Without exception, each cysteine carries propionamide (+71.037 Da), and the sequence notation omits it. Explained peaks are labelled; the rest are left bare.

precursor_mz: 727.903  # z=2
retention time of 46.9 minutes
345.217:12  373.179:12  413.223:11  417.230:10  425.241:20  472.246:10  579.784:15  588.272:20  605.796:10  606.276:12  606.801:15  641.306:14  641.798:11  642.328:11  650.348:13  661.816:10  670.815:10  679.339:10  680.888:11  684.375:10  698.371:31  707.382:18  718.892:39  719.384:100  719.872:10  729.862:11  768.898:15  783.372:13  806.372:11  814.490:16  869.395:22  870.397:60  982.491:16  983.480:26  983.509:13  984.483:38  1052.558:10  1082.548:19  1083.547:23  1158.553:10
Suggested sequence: unidentified
Observed mass: 1453.791 Da

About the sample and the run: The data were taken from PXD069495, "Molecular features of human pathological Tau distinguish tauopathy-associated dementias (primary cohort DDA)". Sampled organism(s): Homo sapiens. Sample conditions: material: cerebral cortex; clinical group: chronic traumatic encephalopathy; extract: sarkosyl-insoluble fraction. Enzymatic digestion was performed using trypsin. The spectra were recorded on timsTOF Pro.